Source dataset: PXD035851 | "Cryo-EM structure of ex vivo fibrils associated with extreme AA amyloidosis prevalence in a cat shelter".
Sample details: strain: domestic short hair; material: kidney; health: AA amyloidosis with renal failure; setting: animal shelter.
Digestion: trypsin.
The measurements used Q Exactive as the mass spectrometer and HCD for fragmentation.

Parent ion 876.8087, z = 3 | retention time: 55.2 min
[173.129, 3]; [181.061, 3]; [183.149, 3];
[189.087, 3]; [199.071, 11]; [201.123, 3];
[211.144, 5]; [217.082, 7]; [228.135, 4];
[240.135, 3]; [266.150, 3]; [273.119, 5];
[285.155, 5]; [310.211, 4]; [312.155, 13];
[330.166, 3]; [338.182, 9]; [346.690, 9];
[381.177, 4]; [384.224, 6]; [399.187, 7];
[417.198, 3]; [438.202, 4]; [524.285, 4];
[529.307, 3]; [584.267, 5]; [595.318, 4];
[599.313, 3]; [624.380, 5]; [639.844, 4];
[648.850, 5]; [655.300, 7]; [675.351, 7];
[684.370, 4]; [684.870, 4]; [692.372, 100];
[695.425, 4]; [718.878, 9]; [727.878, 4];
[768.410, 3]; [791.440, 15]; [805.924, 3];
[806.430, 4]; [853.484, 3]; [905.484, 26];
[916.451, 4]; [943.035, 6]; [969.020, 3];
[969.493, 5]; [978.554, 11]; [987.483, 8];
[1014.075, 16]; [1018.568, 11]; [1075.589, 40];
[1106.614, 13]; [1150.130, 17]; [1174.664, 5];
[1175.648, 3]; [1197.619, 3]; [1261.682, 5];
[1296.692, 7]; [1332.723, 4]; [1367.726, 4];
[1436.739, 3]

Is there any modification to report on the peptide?
Negative.

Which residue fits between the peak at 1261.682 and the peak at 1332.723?
Subtraction gives 71.041, which matches the residue mass of alanine (A) (71.037).

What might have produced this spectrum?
{"ESLSGQAASRPLVASVGLNVPASVRY": "99%"}

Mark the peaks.
338.182 → y2 +RY
524.285 → y4 +SV
595.318 → y5 +A
692.372 → y6 +P
346.690 → y6^2
791.440 → y7 +V
905.484 → y8 +N
1018.568 → y9 +L
1075.589 → y10 +G
1174.664 → y11 +V
1261.682 → y12 +S
1332.723 → y13 +A
943.035 → y18^2
978.554 → y19^2 +A
1014.075 → y20^2 +A
1106.614 → y22^2 +GQ
1150.130 → y23^2 +S
217.082 → b2 +ES
330.166 → b3 +L
417.198 → b4 +S
987.483 → b10
1197.619 → b12 +PL
599.313 → b12^2
1296.692 → b13 +V
648.850 → b13^2
1367.726 → b14 +A
684.370 → b14^2
727.878 → b15^2 +S
805.924 → b17^2 +VG
969.020 → b20^2 +LNV
675.351 → y6-17
199.071 → b2-18
312.155 → b3-18
399.187 → b4-18
584.267 → b6-18
655.300 → b7-18
639.844 → b13-18^2
1436.739 → b15-18
718.878 → b15-18^2
768.410 → b16-18^2
189.087 → a2
173.129 → SL-28 internal
183.149 → PL-28 internal
201.123 → SL internal
211.144 → PL internal
228.135 → LN internal
273.119 → SGQ internal
285.155 → GLN internal
310.211 → PLV internal
384.224 → VGLN internal
684.870 → b14^2 13C
806.430 → b17^2 13C

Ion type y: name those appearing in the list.
y2, y4, y5, y6, y7, y8, y9, y10, y11, y12, y13, y18, y19, y20, y22 and y23.